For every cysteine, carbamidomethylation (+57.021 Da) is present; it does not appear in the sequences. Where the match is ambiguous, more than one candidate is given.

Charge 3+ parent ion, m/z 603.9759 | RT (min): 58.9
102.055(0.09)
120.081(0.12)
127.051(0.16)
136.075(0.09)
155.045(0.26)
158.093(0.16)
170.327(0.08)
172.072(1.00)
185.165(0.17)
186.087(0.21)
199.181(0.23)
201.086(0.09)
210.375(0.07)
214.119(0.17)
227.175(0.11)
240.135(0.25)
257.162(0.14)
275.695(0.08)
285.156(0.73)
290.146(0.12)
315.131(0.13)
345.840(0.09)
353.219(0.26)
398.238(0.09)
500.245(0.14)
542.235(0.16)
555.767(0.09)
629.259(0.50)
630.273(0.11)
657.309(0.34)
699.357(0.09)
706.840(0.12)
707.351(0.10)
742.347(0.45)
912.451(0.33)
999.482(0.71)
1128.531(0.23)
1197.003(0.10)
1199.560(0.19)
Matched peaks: 102.055 imm(E); 155.045 b2-NH3; 158.093 int. NA-CO; 172.072 b2; 186.087 int. NA; 199.181 int. LL-CO; 201.086 int. AE; 214.119 int. VN; 227.175 int. LL; 257.162 a3; 285.156 b3; 290.146 y2; 315.131 y5^2+; 398.238 b4; 500.245 y9^2+; 542.235 y4; 555.767 y10-H2O^2+; 629.259 y5; 657.309 y12^2+; 706.840 y13^2+; 742.347 y6; 912.451 y8; 999.482 y9; 1128.531 y10; 1199.560 y11
Peptide matches: {"GNLLVNAESGLLSHDRD": "99%"}
Chemical formula: C75H124N24O28 | Calculated mass: 1808.9017 Da | Precursor mass error: +2.3 ppm | Explained intensity: 79% | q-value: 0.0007 | Protein's organism: Rattus norvegicus | Cleavage: one end was not made by the enzyme | Order not shown by the fragments: G1-N2, G10-L11, H14-D15, R16-D17

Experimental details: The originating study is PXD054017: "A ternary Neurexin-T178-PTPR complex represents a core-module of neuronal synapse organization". The study covers Mus musculus and Rattus norvegicus. Recorded for this sample: genotype: T178B knockdown (shRNA); treatment: affinity purification with anti-PTPRS; method: Q Exactive HF-X, HCD top25. Digestion of the proteins employed trypsin.